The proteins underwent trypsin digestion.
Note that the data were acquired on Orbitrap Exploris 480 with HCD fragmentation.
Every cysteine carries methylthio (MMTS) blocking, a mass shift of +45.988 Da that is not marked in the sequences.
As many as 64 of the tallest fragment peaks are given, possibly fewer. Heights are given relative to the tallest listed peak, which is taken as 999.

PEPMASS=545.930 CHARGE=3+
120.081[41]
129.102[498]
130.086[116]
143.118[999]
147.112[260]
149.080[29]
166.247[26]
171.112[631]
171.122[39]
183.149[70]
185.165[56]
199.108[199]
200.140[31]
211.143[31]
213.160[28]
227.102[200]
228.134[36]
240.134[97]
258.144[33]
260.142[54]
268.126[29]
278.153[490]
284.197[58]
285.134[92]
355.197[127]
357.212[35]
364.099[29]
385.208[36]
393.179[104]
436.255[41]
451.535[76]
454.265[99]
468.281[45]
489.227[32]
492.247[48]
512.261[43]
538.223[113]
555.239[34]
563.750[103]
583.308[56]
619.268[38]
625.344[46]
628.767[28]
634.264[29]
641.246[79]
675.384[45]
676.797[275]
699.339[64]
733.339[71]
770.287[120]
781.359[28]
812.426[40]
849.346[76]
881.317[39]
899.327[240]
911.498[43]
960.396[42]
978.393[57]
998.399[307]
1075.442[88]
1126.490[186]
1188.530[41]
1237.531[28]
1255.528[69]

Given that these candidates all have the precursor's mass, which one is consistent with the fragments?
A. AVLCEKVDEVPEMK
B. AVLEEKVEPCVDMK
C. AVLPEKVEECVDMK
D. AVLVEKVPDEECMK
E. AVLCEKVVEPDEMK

The answer is C.

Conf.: 99%
Matched peaks:
m/z 129.10: y1-H2O
m/z 130.09: y1-NH3
m/z 143.12: a2
m/z 147.11: y1
m/z 171.11: b2
m/z 183.15: int LP-CO
m/z 185.17: int VL-CO
m/z 199.11: int PE-CO
m/z 211.14: int LP
m/z 213.16: int VL
m/z 227.10: int PE
m/z 240.13: int EK-H2O
m/z 258.14: int EK
m/z 260.14: y2-H2O
m/z 278.15: y2
m/z 284.20: b3
m/z 355.20: int PEK
m/z 357.21: int EKV
m/z 364.10: int CVD
m/z 393.18: y3
m/z 451.54: y11^3
m/z 454.27: int PEKV
m/z 468.28: int LPEK
m/z 489.23: y12^3
m/z 492.25: y4
m/z 555.24: y9-NH3^2
m/z 563.75: y9^2
m/z 583.31: int PEKVE
m/z 619.27: y10-H2O^2
m/z 641.25: y5
m/z 676.80: y11^2
m/z 733.34: y12^2
m/z 770.29: y6
m/z 881.32: y7-H2O
m/z 899.33: y7
m/z 998.40: y8
m/z 1126.49: y9
m/z 1237.53: y10-H2O
m/z 1255.53: y10